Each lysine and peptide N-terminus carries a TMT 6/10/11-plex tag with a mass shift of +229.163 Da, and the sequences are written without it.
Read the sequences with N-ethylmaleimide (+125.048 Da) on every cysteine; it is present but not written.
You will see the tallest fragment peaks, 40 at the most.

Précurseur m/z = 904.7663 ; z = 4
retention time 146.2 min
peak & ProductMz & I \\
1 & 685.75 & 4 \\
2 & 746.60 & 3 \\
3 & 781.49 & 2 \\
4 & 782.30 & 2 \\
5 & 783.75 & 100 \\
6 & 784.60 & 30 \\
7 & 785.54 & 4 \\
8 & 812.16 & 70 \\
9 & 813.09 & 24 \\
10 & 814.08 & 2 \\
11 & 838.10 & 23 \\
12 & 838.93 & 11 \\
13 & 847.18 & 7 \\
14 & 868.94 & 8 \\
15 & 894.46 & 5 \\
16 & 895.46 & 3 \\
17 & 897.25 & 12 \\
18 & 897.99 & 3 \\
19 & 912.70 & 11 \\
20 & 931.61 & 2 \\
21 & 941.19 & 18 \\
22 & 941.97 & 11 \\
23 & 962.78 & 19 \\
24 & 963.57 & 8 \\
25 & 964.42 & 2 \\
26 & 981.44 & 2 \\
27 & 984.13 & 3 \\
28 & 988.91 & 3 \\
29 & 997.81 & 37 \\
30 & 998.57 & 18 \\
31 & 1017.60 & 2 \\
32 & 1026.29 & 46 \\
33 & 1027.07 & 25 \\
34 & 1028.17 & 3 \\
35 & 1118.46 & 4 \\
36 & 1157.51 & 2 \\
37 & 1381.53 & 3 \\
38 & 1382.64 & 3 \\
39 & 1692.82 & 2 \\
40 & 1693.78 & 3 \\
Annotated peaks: {"783.75": "y11++", "812.16": "y12++ +G", "897.25": "y14++ +GI", "962.78": "y15++ +M", "1118.46": "y18++ +PTI", "894.46": "b6", "981.44": "b7 +S", "1381.53": "b10 +GCD", "1692.82": "b13 +PTI", "912.70": "b14++ +M", "941.19": "b15++ +G", "997.81": "b16++ +I", "1026.29": "b17++ +G", "895.46": "b6 13C", "1693.78": "b13 13C"}
First choice: VVGYFVSGCDPTIMGIGPVPAINGALKK [high, 90%]
Chemical formula: C158[13C]12H274N35[15N]3O43S2; Error: +5.1 ppm; Bonds covered: 8 of 27; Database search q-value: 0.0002; Taxon: Mus musculus; Observed mass: 3615.036 Da

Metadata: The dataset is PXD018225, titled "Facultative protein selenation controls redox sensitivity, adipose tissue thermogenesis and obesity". Sample organism: Mus musculus. Digestion of the proteins employed trypsin. The instrument was LTQ Orbitrap Velos, and the fragmentation method was CID. Fragment tolerance: 0.5 m/z.